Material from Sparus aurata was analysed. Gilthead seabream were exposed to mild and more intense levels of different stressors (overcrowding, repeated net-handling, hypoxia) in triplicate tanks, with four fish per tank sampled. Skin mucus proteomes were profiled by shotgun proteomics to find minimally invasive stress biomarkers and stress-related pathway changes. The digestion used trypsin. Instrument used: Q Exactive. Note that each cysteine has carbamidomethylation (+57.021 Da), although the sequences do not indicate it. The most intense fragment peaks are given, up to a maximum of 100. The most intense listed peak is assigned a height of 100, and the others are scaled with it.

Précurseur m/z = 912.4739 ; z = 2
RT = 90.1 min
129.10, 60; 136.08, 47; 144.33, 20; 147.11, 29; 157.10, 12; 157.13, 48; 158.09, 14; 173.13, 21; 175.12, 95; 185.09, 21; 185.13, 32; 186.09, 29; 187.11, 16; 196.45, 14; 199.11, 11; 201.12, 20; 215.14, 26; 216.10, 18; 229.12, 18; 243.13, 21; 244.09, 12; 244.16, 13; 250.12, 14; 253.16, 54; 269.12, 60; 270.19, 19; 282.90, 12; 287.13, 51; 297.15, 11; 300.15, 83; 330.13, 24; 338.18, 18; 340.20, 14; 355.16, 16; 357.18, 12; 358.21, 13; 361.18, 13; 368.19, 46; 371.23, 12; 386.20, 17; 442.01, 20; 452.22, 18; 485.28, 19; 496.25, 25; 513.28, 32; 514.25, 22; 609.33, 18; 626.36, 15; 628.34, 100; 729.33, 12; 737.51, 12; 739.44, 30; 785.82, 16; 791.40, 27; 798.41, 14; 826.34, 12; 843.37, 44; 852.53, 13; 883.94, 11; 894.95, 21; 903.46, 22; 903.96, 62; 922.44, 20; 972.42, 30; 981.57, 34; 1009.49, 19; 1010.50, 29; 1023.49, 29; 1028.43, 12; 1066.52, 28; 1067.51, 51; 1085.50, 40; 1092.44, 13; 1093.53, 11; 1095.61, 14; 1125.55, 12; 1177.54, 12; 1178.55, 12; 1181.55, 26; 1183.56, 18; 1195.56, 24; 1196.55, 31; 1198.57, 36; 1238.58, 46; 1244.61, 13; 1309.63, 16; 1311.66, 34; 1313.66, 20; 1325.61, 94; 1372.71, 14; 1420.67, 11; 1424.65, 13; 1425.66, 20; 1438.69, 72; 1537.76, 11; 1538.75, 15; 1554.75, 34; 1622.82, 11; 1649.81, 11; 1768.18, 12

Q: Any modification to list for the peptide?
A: No, none.

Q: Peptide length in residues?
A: 14 residues.

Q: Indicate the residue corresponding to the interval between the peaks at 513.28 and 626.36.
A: For a gap of 113.08, the match is leucine or isoleucine (L/I), with residue mass 113.08.

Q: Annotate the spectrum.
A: 175.12 (y1) | 338.18 (y2) | 452.22 (y3) | 729.33 (y5) | 843.37 (y6) | 972.42 (y7) | 1085.50 (y8) | 1198.57 (y9) | 1311.66 (y10) | 1554.75 (y12) | 270.19 (b2) | 513.28 (b4) | 626.36 (b5) | 739.44 (b6) | 852.53 (b7) | 981.57 (b8) | 1095.61 (b9) | 1372.71 (b11) | 1649.81 (b13) | 158.09 (y1-NH3) | 826.34 (y6-NH3) | 1181.55 (y9-NH3) | 253.16 (b2-NH3) | 496.25 (b4-NH3) | 609.33 (b5-NH3) | 485.28 (a4) | 903.46 (precursor-H2O 2+) | 903.96 (precursor-NH3 2+) | 357.18 (int. NEL) | 136.08 (immonium Y)

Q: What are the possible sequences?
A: LRNELLLENYNNYR
Est. probability: 0.99
Probably mixed in: AIDVDIEGPDVDIEGHK (2+), giving 147.11 (y1) | 185.13 (b2) | 300.15 (b3) | 514.25 (b5) | 1009.49 (y9) | 1066.52 (y10) | 1195.56 (y11)